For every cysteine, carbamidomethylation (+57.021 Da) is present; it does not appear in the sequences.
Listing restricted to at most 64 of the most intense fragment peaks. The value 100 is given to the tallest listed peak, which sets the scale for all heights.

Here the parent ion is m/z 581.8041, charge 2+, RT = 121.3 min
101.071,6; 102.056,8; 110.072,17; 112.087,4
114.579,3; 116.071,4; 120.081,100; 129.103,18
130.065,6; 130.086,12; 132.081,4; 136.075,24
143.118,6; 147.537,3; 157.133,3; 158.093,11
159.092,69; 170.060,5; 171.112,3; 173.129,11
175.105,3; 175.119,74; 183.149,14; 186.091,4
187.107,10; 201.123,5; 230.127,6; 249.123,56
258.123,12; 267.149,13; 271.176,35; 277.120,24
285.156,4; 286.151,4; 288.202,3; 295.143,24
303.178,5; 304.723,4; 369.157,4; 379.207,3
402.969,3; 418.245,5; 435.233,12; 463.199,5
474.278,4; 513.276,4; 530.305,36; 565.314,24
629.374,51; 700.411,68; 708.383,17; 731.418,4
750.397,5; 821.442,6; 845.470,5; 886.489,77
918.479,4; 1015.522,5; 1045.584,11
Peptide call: FEWAVNIQR 0.99
Modifications: none
Elemental formula: C54H79N15O14
Calculated mass: 1161.5931 Da
Precursor error: +0.5 ppm
Backbone bonds with an ion: 6 of 8
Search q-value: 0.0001
Order not fixed by the main ion series: F1-E2, N6-I7
Peak annotations: y1 175.119 | y2 303.178 | y4 530.305 | y5 629.374 | y6 700.411 | y7 886.489 | b2 277.120 | b3 463.199 | y1-NH3 158.093 | y2-NH3 286.151 | y4-NH3 513.276 | y7-NH3^2 435.233 | a2 249.123 | internal AV-CO 143.118 | internal AV 171.112 | internal WA 258.123 | internal AVN 285.156 | immonium Q 101.071 | immonium E 102.056 | immonium R-NH3 112.087 | immonium F 120.081 | immonium W 159.092

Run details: Digest: trypsin. The spectra were recorded on Q Exactive.